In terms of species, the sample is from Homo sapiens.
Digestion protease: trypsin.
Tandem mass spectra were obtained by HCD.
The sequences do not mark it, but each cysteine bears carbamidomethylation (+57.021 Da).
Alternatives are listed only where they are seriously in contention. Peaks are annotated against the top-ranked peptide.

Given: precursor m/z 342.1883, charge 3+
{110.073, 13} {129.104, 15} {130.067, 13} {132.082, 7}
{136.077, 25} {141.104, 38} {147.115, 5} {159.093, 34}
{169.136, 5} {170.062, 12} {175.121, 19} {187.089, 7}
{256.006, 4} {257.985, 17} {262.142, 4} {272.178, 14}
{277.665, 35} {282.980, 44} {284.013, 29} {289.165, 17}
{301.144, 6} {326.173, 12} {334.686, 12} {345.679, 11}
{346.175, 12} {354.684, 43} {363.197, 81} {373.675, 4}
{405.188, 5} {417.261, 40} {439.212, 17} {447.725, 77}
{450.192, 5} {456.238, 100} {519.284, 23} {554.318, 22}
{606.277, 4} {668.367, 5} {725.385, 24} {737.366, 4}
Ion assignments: 110.07 = H immonium, 159.09 = W immonium, 175.12 = y1, 272.18 = a2, 277.67 = y4++, 289.17 = y2, 326.17 = y5-NH3++, 334.69 = y5++, 354.68 = y6-NH3++, 363.20 = y6++, 417.26 = y3, 447.73 = y7-NH3++, 456.24 = y7++, 554.32 = y4, 668.37 = y5, 725.39 = y6
Peptide: LWGNHKNR (0.99)
Mods: none
Share of listed intensity explained: 63%
Bonds covered: 7 of 7
Order not shown by the fragments: none